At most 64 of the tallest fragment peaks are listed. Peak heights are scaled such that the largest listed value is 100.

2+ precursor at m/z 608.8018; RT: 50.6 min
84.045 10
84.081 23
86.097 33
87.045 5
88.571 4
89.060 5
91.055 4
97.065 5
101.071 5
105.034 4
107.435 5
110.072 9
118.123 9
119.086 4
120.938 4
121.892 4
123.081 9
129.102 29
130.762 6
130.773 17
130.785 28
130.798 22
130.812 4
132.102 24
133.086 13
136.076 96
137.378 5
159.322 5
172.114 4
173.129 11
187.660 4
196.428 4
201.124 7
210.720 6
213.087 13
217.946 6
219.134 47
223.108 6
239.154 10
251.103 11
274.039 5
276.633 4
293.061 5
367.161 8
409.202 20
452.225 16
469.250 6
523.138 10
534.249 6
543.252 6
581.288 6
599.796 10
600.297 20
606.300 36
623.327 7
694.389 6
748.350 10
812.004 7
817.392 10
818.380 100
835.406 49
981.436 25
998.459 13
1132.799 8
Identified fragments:
y1 +L	132.102
y2 +S	219.134
y7	748.350
b4	469.250
b6 +PG	623.327
b8 +PD	835.406
b9 +Y	998.459
b10^2+ +S	543.252
y2-H2O	201.124
b4-NH3	452.225
b6-NH3	606.300
b8-H2O	817.392
b8-NH3	818.380
b8-H2O^2+	409.202
b9-NH3	981.436
b10-H2O^2+	534.249
a1	101.071
p-H2O^2+	599.796
p-NH3^2+	600.297
internal PD	213.087
internal YS-CO	223.108
internal YS	251.103
internal PGPD	367.161
immonium Q-NH3	84.045
immonium L/I	86.097
immonium Y	136.076
Rank 1: QPRSPGPDYSL
ID confidence: 0.99
Molecular formula: C53H81N15O18; Precursor mass error: +0.5 ppm; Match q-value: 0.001; From protein: Zinc finger protein Gfi-1 (GFI1, Q99684); Protein positions: 17-27; Taxon: Homo sapiens; Measured neutral mass: 1215.589 Da; Order taken from the database: Q1-S4, P5-G6, P7-D8

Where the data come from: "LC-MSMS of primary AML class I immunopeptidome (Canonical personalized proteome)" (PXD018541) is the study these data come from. Organism: Homo sapiens. Sample details: material: leukemic blasts; clinical group: acute myeloid leukemia; extract: MHC class I peptides. The peptides under study were measured in the absence of a protease digestion step. Measurements were performed with Q Exactive HF as the instrument.